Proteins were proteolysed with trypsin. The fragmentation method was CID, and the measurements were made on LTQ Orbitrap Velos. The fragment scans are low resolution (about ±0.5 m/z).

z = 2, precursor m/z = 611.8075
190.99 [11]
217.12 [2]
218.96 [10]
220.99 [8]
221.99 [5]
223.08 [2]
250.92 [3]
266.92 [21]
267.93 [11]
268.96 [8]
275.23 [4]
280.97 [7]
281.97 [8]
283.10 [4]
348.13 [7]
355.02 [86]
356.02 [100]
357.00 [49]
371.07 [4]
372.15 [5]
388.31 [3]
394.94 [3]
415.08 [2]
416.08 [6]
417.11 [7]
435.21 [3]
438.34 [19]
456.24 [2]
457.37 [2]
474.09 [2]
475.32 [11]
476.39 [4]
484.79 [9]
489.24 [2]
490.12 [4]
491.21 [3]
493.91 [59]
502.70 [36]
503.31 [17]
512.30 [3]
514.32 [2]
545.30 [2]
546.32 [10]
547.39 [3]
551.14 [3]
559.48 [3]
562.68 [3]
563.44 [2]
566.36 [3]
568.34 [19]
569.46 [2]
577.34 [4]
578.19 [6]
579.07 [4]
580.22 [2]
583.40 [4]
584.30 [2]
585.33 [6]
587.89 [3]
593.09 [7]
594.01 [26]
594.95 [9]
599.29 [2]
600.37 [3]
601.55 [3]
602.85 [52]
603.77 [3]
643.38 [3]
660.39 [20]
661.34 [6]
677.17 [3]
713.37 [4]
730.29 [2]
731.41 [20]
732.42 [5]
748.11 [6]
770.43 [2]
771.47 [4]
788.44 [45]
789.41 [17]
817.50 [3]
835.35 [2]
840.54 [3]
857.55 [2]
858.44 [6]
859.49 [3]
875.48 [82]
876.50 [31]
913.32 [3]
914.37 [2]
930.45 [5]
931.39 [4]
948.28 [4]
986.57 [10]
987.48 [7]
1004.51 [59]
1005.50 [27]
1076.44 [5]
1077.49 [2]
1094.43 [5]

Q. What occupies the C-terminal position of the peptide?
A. Lysine, K.

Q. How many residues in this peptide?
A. Its length is 12 residues.

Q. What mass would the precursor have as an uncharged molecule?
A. The m/z less the proton mass (1.00728), all multiplied by 2, is 1221.600 Da.

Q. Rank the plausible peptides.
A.
1. SMESGANASLKK (0.99)

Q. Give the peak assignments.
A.
- 875.48: y9+
- 1004.51: y10+
- 493.91: y10-H2O++
- 602.85: precursor-H2O++
- 788.44: y8+
- 502.70: y10++
- 876.50: y9+ M+1
- 1005.50: y10+ M+1
- 660.39: y6+
- 731.41: y7+
- 438.34: y9++
- 568.34: y11++
- 789.41: y8+ M+1
- 475.32: y4+
- 190.99: a2+
- 546.32: y5+
- 218.96: b2+
- 986.57: y10-H2O+
- 348.13: b3+
- 417.11: b4-H2O+
- 858.44: y9-NH3+
- 661.34: y6+ M+1
- 1076.44: b11+
- 930.45: b10-H2O+
- 732.42: y7+ M+1
- 713.37: y7-H2O+
- 476.39: y4+ M+1
- 275.23: y2+
- 388.31: y3+
- 859.49: y9-NH3+ M+1
- 547.39: y5+ M+1
- 677.17: b7+
- 435.21: b4+
- 643.38: y6-NH3+
- 730.29: b8-H2O+
- 474.09: b5-H2O+
- 857.55: y9-H2O+
- 770.43: y8-H2O+
- 1077.49: b11+ M+1
- 835.35: b9+

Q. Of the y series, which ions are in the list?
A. y2, y3, y4, y5, y6, y7, y8, y9, y10 and y11.

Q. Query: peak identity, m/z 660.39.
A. It is y6+ at m/z 660.39: the last 6 residues (NASLKK), charge 1+.